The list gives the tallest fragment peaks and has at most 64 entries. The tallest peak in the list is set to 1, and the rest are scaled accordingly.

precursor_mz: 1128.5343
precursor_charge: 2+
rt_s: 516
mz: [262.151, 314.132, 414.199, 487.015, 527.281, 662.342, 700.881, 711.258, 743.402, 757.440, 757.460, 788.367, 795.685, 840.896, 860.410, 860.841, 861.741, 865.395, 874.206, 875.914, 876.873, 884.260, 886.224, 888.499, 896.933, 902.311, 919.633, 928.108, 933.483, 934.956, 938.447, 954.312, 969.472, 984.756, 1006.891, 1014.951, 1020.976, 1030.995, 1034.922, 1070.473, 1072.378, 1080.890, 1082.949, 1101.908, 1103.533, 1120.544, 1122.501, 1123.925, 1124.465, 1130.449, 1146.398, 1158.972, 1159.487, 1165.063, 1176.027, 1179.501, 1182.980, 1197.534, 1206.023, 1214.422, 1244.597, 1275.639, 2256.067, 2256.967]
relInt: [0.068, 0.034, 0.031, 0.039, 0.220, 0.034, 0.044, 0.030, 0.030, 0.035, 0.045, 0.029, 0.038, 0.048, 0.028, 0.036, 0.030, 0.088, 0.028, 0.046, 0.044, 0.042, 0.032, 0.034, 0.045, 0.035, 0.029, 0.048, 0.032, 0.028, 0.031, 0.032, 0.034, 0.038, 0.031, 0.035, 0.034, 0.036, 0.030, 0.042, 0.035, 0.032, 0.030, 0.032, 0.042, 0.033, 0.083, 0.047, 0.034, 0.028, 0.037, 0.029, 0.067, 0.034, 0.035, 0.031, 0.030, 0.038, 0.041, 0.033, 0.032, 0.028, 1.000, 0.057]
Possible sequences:
1) [+57.0215]-AVEGIPAQDSQPENTSAELSR, uncertain, 40%
Measured neutral mass: 2255.054 Da
Labelled peaks: 262.151 (y2 +SR), 662.342 (y6), 1103.533 (y10), 865.395 (y16++), 414.199 (b4), 527.281 (b5 +I), 938.447 (b9), 860.410 (y8-NH3), 2256.067 (p)

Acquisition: In terms of species, the sample is from Mus musculus. The study asks which proteins interact with or lie close to the radial spoke 3 protein CFAP91 in mouse testis and sperm. Testis lysates from wild-type mice and from Cfap91 knockout mice rescued with a CFAP91-BioID2-3xFLAG transgene were immunoprecipitated with anti-FLAG. Sperm from the same genotypes were biotin-labelled and streptavidin pull-downs were analysed by LC-MS/MS. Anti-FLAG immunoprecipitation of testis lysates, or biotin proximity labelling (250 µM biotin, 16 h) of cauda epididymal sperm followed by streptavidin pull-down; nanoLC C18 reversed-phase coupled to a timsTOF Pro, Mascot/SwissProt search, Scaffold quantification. Sample details: method: nanoLC-MS/MS, timsTOF Pro. Proteins were digested with trypsin.